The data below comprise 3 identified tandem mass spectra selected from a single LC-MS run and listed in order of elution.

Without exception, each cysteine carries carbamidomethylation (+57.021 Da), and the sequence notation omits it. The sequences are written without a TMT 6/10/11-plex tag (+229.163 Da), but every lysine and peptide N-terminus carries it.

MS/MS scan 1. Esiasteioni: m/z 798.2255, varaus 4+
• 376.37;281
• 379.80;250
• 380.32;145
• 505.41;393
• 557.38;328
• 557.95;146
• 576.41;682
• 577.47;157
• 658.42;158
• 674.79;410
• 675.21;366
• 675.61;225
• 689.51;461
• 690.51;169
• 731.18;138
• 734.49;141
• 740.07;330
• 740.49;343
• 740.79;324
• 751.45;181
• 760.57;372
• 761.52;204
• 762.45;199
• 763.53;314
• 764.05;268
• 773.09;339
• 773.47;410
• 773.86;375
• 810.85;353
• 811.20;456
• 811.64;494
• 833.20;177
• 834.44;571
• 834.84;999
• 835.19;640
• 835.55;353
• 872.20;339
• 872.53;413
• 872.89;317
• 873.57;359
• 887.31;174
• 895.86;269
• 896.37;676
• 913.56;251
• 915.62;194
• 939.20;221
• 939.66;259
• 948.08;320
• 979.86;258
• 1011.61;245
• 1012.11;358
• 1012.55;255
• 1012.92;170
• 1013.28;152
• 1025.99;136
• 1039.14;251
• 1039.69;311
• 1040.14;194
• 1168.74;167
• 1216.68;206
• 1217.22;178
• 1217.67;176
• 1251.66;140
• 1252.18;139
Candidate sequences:
#1 AWRDPEEPVLLKEPVVLALAEK (90%)
Modified residues: only the fixed ones
From protein: Aldo-keto reductase family 1 member A1 (AKR1A1, Q3ZCJ2)
Protein's organism: Bos taurus
Explained peaks:
* 376.37 = y1
* 505.41 = y2
* 576.41 = y3
* 689.51 = y4
* 760.57 = y5
* 873.57 = y6
* 1039.14 = y15++
* 1216.68 = y18++
* 811.64 = y18+++
* 379.80 = b4++
* 557.38 = b7++
* 1011.61 = b13++
* 674.79 = b13+++
* 1251.66 = b18++
* 834.84 = b18+++
* 872.53 = b19+++
* 740.49 = b4-H2O or b15+++
* 577.47 = y3 isotope
* 690.51 = y4 isotope
* 761.52 = y5 isotope

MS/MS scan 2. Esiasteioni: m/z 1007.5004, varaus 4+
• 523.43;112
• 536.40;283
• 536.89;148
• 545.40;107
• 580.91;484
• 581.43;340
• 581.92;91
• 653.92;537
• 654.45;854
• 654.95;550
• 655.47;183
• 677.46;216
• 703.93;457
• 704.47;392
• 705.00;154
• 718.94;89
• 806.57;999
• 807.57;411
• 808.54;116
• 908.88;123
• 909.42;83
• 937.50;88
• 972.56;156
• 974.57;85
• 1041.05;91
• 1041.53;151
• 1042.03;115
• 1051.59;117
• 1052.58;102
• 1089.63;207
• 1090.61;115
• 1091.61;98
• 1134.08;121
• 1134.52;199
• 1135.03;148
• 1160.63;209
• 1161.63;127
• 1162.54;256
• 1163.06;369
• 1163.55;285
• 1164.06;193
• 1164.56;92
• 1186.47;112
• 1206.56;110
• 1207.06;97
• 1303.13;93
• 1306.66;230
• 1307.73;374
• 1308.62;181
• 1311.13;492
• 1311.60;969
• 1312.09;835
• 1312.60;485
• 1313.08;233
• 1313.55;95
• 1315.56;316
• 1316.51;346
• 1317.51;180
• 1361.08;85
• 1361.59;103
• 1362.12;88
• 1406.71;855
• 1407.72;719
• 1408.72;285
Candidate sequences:
#1 IGYNPDTVAFVPISGWNGDDMLEPSANMPWFK (90%)
Modified residues: only the fixed ones
From protein: Elongation factor 1-alpha (A0AAA9SJW2)
Protein's organism: Bos taurus
Explained peaks:
* 523.43 = y2
* 806.57 = y4
* 937.50 = y5
* 1051.59 = y6
* 1306.66 = y9
* 653.92 = y9++
* 1041.05 = y16++
* 1134.52 = y17++
* 1162.54 = y18++
* 1311.60 = y21++
* 677.46 = b4
* 1089.63 = b8
* 1160.63 = b9
* 1307.73 = b10
* 1406.71 = b11
* 972.56 = b7-H2O
* 545.40 = b3-H2O or b8++
* 1361.08 = b23++ or y22++
* 807.57 = y4 isotope
* 1090.61 = b8 isotope
* 1161.63 = b9 isotope
* 1308.62 = b10 isotope
* 1407.72 = b11 isotope

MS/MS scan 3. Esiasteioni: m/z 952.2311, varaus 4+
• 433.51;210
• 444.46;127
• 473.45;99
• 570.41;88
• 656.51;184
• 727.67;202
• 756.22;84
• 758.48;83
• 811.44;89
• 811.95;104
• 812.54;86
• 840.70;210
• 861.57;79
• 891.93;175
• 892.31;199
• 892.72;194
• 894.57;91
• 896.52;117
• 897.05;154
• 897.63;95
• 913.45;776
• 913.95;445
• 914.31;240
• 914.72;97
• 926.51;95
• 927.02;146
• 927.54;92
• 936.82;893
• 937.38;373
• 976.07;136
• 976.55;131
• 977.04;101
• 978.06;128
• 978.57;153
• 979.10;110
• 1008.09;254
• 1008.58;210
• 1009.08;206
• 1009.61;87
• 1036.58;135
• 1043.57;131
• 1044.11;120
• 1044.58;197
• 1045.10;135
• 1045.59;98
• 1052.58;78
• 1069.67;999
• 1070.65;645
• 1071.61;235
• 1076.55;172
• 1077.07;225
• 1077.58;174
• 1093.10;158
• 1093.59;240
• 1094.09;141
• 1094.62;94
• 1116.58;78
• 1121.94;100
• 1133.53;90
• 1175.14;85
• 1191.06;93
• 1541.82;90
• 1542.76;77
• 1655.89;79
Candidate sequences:
#1 VDIVAINDPFIDLHYMVYM[Oxidation]FQYDSTHGK (99%)
Modified residues: oxidation on M19
Explained peaks:
* 433.51 = y2
* 570.41 = y3
* 758.48 = y5
* 1036.58 = y7
* 1008.09 = y14++
* 1076.55 = y15++
* 1133.53 = y16++
* 913.45 = y20+++
* 1121.94 = y26+++
* 444.46 = b2
* 656.51 = b4
* 727.67 = b5
* 840.70 = b6
* 1069.67 = b8
* 1541.82 = b12
* 896.52 = b14++
* 978.06 = b15++
* 1043.57 = b16++
* 1093.10 = b17++
* 936.82 = b7-H2O
* 1052.58 = b8-NH3
* 1070.65 = b8 isotope
* 1542.76 = b12 isotope

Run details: The study covers Homo sapiens and Bos taurus. S-trap cleanup and on-trap trypsin digestion (47 °C, 1 h); TMT isobaric labelling quenched with Tris; high-pH reversed-phase fractionation quenched with formic acid; LC-MS/MS on Orbitrap Fusion Lumos. The protein sample was treated with trypsin for digestion. Spectra were recorded on Orbitrap Fusion Lumos using CID fragmentation. Fragment tolerance: 0.5 m/z.